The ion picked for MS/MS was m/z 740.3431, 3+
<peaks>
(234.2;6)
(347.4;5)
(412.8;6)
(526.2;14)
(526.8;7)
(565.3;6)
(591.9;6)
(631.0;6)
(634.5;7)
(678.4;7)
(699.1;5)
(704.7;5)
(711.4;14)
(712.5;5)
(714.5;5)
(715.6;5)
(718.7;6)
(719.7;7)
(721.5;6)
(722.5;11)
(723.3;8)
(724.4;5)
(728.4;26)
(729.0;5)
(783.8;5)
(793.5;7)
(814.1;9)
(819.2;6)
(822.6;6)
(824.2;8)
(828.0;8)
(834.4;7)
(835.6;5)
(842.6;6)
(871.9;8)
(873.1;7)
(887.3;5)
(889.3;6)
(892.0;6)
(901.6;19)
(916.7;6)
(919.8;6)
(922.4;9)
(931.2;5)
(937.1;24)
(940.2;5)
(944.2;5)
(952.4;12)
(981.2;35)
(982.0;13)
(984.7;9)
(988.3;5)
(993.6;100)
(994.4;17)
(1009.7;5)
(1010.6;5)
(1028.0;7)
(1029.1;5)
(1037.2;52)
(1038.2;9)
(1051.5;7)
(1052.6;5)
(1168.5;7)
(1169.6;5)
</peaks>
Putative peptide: HSEEEVLQVMDEDLM[Oxidation]ALSK 0.99
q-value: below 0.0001
Observed mass: 2218.007 Da
Residues whose order the peaks leave open: H1-V6
Annotated peaks:
b17++ 993.6
b18++ 1037.2
b16++ 937.1
b15++ 901.6
b9++ 526.2
b6+ 711.4
b8+ 952.4
y8+ 922.4
b17-H2O++ 984.7
b14++ 828.0
b7+ 824.2
b9+ 1051.5
y10+ 1168.5
y7+ 793.5
y6+ 678.4
y11++ 634.5
b10++ 591.9
y2+ 234.2
y5+ 565.3
b6+ M+1 712.5
y10+ M+1 1169.6
b9+ M+1 1052.6

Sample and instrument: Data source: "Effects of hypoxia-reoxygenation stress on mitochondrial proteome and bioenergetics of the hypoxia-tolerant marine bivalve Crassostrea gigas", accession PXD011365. Species: Magallana gigas. The protease here was trypsin. Fragment masses are of low resolution, good to about 0.5 m/z.